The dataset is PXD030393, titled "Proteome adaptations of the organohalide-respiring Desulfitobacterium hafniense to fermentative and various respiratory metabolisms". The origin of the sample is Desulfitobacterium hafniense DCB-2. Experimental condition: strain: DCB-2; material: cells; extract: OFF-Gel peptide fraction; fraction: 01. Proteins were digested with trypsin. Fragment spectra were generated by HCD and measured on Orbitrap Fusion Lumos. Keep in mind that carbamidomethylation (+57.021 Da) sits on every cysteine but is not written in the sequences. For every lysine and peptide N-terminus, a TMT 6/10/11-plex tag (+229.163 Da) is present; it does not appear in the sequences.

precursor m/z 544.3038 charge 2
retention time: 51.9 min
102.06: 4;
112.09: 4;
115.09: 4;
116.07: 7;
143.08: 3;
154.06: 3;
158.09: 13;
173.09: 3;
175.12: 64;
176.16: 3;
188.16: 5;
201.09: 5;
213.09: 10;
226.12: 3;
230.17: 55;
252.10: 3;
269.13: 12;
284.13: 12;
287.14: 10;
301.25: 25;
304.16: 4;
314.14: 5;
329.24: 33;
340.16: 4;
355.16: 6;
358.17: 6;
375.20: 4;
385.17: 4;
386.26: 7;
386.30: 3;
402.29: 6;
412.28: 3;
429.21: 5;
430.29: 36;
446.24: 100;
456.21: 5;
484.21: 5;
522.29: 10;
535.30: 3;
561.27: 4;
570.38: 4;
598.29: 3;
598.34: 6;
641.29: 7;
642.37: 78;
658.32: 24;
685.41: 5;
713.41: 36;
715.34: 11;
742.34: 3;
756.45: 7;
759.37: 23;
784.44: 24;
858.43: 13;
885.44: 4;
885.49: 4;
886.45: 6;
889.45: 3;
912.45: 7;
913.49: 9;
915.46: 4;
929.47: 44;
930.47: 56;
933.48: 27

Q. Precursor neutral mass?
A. 1086.593 Da; that is (m/z − 1.00728) times 2.

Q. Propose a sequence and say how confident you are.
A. VTPDAAER, very strong, 99%

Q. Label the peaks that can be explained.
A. {"y1 +R": 175.12, "y2 +E": 304.16, "y3 +A": 375.20, "y4 +A": 446.24, "y5 +D": 561.27, "y6 +P": 658.32, "y7 +T": 759.37, "b1 +V": 329.24, "b2 +T": 430.29, "b4 +PD": 642.37, "b5 +A": 713.41, "b6 +A": 784.44, "b7 +E": 913.49, "y1-17": 158.09, "y2-17": 287.14, "y3-17": 358.17, "y4-17": 429.21, "y6-17": 641.29, "y7-17": 742.34, "b2-18": 412.28, "a1": 301.25, "a2": 402.29, "a5": 685.41, "a6": 756.45, "a7": 885.49, "precursor-18^2+": 535.30, "int AA-28": 115.09, "int AA": 143.08, "int AE-28": 173.09, "int AE": 201.09, "int PD": 213.09, "int PDA": 284.13, "int TPD": 314.14, "int PDAA": 355.16, "int TPDA": 385.17, "int PDAAE": 484.21, "imm E": 102.06, "imm R-17": 112.09, "whole tag": 230.17}

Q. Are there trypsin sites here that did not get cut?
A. No missed sites.